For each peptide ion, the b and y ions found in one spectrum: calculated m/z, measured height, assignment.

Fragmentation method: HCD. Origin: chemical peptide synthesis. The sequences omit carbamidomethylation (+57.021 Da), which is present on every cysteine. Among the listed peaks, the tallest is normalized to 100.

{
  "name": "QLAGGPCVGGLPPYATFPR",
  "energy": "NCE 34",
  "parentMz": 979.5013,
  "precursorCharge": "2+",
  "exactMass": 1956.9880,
  "mz_values": [175.119,242.150,272.172,313.187,419.240,591.325,851.441,948.494,1118.599,1175.621,1274.689,1531.773,1716.853],
  "intensity_values": [41,16,16,13,6,6,10,100,15,67,9,17,8],
  "ion": ["y1","b2","y2","b3","y3","y5","y7","y8","y10","y11","y12","y14","y17"]
}

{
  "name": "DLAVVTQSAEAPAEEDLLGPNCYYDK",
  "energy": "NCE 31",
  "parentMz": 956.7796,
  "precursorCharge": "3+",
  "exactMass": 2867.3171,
  "mz_values": [147.113,213.105,229.118,262.140,300.155,399.224,425.203,480.200,498.292,508.711,565.253,588.266,599.340,621.795,727.398,748.297,808.351,814.430,862.340,892.396,959.393,1014.510,1016.414,1071.470,1085.547,1129.498,1135.500,1235.558,1242.582,1357.609,1382.680,1486.652,1615.694,1686.732,1739.833,1783.784,1854.821],
  "intensity_values": [7,1,43,15,74,53,8,12,19,3,4,15,14,1,5,8,1,13,2,3,37,8,100,1,11,21,1,1,4,2,2,2,1,1,1,2,1],
  "ion": ["y1","y3^2+","b2","y2","b3","b4","y3","y7^2+","b5","y8^2+","y9^2+","y4","b6","y10^2+","b7","y5","y13^2+","b8","y6","y15^2+","y7","b10","y8","y19^2+","b11","y9","y20^2+","y22^2+","y10","y11","b14","y12","y13","y14","b17","y15","y16"]
}

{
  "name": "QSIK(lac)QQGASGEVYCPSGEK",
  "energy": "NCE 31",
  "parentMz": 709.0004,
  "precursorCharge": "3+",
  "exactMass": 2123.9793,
  "mz_values": [147.113,216.098,276.155,329.182,333.177,393.211,421.722,457.241,500.757,517.262,534.737,593.789,657.357,804.870,842.437,896.912,939.424,989.944,1000.506,1057.527,1125.488,1186.570],
  "intensity_values": [58,24,10,53,5,4,29,18,6,100,4,12,13,1,2,1,2,10,2,2,5,12],
  "ion": ["y1","b2","y2","b3","y3","b6^2+","b7^2+","b8^2+","b9^2+","y5","y9^2+","b11^2+","b5","b14^2+","b7","b16^2+","y8","b18^2+","b9","b10","y10","b11"]
}

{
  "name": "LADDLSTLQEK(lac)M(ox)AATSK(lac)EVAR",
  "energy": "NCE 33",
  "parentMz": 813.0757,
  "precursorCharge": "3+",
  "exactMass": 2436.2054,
  "mz_values": [175.119,185.128,246.156,300.155,345.224,415.182,474.267,674.383,761.415,862.463,933.500,1004.537,1151.573,1351.689],
  "intensity_values": [100,46,41,24,18,41,32,23,49,99,62,61,37,18],
  "ion": ["y1","b2","y2","b3","y3","b4","y4","y5","y6","y7","y8","y9","y10","y11"]
}

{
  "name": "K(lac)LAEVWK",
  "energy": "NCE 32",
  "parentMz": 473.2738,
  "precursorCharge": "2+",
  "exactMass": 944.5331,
  "mz_values": [147.113,281.155,314.207,333.192,385.245,400.221,432.261,514.287,561.303,613.356,632.340,745.424,799.435],
  "intensity_values": [47,1,53,53,21,1,20,5,8,11,100,34,2],
  "ion": ["y1","y4^2+","b2","y2","b3","b6^2+","y3","b4","y4","b5","y5","y6","b6"]
}